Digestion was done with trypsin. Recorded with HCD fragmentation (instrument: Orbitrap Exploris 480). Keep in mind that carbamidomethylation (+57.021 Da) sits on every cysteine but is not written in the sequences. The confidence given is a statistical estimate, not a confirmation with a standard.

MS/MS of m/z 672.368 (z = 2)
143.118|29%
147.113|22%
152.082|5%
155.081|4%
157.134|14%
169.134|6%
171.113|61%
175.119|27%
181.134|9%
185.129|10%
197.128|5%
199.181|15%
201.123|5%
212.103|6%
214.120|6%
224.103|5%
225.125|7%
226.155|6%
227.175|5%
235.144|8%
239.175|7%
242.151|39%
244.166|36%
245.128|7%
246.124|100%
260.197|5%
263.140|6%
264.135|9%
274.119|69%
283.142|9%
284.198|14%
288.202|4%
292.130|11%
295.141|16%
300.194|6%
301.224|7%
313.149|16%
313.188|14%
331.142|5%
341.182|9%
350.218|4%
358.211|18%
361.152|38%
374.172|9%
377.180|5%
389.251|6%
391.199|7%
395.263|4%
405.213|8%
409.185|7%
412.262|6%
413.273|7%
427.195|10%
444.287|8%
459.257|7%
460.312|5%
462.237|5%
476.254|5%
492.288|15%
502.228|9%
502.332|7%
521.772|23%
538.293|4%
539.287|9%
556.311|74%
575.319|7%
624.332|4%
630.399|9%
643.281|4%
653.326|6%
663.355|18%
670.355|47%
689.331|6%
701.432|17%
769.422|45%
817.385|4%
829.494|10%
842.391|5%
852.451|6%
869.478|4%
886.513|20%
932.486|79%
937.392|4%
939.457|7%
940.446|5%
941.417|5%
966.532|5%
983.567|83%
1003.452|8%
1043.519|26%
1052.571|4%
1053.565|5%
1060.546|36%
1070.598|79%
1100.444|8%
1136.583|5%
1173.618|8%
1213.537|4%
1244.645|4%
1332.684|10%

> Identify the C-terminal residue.
Lysine, i.e. K.

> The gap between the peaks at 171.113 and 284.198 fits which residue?
Observed difference: 113.085. Matching residue: leucine or isoleucine (L/I). Residue mass: 113.084.

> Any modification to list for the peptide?
No, nothing to report.

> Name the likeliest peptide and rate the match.
1) VAIQYVNPTNPK - 99%

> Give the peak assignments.
147.113 (y1+) | 244.166 (y2+) | 358.211 (y3+) | 459.257 (y4+) | 556.311 (y5+) | 670.355 (y6+) | 769.422 (y7+) | 932.486 (y8+) | 1060.546 (y9+) | 171.113 (b2+) | 284.198 (b3+) | 575.319 (b5+) | 226.155 (y2-H2O+) | 341.182 (y3-NH3+) | 539.287 (y5-NH3+) | 653.326 (y6-NH3+) | 1043.519 (y9-NH3+) | 521.772 (y9-H2O++) | 143.118 (a2+) | 295.141 (int(NPT-H2O)) | 313.149 (int(NPT)) | 313.188 (int(AIQ)) | 391.199 (int(QYV)) | 405.213 (int(IQY)) | 427.195 (int(NPTN)) | 476.254 (int(AIQY))

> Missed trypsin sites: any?
Missed cleavages: none.